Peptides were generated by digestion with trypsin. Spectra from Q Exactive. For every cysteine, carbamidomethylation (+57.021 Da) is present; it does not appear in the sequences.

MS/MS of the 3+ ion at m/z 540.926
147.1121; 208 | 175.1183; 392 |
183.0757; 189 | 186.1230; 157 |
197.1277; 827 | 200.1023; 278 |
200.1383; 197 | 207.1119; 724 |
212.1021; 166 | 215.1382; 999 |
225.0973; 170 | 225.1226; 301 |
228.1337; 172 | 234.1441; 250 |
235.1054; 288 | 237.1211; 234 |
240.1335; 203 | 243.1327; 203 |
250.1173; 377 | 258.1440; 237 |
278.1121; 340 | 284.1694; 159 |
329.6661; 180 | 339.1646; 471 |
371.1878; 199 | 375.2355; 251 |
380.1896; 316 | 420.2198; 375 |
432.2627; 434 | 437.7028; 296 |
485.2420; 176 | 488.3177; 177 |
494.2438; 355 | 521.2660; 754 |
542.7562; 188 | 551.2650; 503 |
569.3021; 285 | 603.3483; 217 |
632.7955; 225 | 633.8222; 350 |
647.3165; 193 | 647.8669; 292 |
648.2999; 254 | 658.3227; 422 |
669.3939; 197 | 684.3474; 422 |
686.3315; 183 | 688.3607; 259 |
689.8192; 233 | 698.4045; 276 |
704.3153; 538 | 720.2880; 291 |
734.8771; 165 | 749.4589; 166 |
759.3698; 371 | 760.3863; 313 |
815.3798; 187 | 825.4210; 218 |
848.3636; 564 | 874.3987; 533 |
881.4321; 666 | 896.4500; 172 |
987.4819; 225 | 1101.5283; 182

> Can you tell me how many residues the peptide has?
14 amino acid residues.

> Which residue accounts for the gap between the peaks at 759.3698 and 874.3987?
Spacing 115.0289 -> aspartate (D), residue mass 115.0269.

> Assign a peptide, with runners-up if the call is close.
ELNYNLDTHTSTGR
Conf.: 99%

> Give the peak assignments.
175.1183 y1 +R | 420.2198 y4 +STG | 521.2660 y5 +T | 658.3227 y6 +H | 329.6661 y6²⁺ | 759.3698 y7 +T | 380.1896 y7²⁺ | 874.3987 y8 +D | 437.7028 y8²⁺ | 987.4819 y9 +L | 494.2438 y9²⁺ | 1101.5283 y10 +N | 551.2650 y10²⁺ | 632.7955 y11²⁺ +Y | 689.8192 y12²⁺ +N | 243.1327 b2 +EL | 371.1878 y7-H2O²⁺ | 485.2420 y9-H2O²⁺ | 542.7562 y10-NH3²⁺ | 225.1226 b2-H2O | 339.1646 b3-H2O | 215.1382 a2
Probable co-eluting peptide: AQYDDIVTR (2+, m/z 540.77): 200.1023 b2 | 375.2355 y3 | 488.3177 y4 | 603.3483 y5 | 881.4321 y7